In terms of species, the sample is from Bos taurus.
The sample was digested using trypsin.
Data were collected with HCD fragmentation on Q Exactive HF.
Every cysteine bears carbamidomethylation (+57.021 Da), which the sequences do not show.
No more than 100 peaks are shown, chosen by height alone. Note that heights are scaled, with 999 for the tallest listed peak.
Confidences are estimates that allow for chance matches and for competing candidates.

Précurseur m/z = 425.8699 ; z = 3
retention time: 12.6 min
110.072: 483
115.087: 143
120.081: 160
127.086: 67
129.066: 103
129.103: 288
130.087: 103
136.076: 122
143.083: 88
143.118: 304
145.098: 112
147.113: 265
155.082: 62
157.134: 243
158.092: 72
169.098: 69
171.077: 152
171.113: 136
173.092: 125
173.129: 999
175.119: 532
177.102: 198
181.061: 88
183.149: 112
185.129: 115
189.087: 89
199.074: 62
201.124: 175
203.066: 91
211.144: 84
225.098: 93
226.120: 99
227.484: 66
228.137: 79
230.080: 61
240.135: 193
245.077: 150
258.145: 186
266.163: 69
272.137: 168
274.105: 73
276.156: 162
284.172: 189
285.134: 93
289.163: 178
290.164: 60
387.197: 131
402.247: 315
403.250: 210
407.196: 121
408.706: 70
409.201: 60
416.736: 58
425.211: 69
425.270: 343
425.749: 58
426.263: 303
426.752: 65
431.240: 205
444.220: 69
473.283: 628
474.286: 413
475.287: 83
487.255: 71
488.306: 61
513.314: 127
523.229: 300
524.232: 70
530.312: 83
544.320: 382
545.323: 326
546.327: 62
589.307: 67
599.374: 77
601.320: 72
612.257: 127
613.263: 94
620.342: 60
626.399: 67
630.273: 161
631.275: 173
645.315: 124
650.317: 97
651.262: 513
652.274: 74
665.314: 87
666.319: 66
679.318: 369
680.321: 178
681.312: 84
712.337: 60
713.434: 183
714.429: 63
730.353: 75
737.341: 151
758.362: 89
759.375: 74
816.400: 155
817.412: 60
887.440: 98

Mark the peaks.
mz,ion
147.11,y1 +K
284.17,y2 +H
431.24,y3 +F
530.31,y4 +V
759.38,y6 +ND
816.40,y7 +G
408.71,y7^2
887.44,y8 +A
444.22,y8^2
631.28,b7
129.10,y1-H2O
130.09,y1-NH3
266.16,y2-H2O
199.07,b2-H2O
189.09,a2
110.07,H immonium
120.08,F immonium

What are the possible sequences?
ESTAAGNDVFHK (high, 99%)
Apparently also in the isolation window: EKAEGDVAALNR, 3+, precursor 424.89. Ions: y1 175.12, b2 258.15, y2 289.16, y3 402.25, y4 473.28, y5 544.32, b6 630.27